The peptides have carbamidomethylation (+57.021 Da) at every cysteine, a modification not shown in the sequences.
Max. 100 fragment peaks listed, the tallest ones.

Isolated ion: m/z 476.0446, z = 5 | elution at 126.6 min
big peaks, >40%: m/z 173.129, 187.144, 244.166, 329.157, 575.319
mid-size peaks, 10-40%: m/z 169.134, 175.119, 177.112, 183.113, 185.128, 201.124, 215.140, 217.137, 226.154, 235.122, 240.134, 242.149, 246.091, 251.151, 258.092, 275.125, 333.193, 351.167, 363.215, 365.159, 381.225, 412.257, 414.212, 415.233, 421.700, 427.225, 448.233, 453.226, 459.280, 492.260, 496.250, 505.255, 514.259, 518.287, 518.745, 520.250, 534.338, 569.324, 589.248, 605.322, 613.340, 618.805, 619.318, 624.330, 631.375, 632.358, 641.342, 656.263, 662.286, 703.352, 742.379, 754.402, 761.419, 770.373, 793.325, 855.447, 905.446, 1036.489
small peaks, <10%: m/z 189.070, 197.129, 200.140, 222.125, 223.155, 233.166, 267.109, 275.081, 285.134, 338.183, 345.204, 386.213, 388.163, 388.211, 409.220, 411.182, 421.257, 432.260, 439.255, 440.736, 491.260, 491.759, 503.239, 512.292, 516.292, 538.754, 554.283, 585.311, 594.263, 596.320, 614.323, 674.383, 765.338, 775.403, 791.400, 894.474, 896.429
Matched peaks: y2 (244.166); y3 (381.225); y4 (518.287); y5 (631.375); y6 (791.400); y7 (905.446); y7²⁺ (453.226); y8 (1036.489); y8²⁺ (518.745); y10²⁺ (618.805); b5 (614.323); b8²⁺ (514.259); b12³⁺ (491.260); y2-H2O (226.154); y3-H2O (363.215); b2-H2O (240.134); b7-H2O²⁺ (440.736); b8-H2O²⁺ (505.255); b10-H2O²⁺ (605.322)
Top hit: EKENIRQEISIMNCLHHPK
Posterior probability: 99%
PTMs: only the fixed ones | Molecular formula: C100H166N32O31S2 | Theoretical neutral mass: 2375.1838 Da | Error: +1.2 ppm | Matched intensity: 22% | Bond coverage: 10 of 18 | From protein: Myosin light chain kinase, smooth muscle (MYLK, Q15746) | Species: Homo sapiens | Measured neutral mass: 2375.187 Da

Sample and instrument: The sample was prepared from Homo sapiens. Protease for the digest: trypsin. Note that fragmentation was by HCD.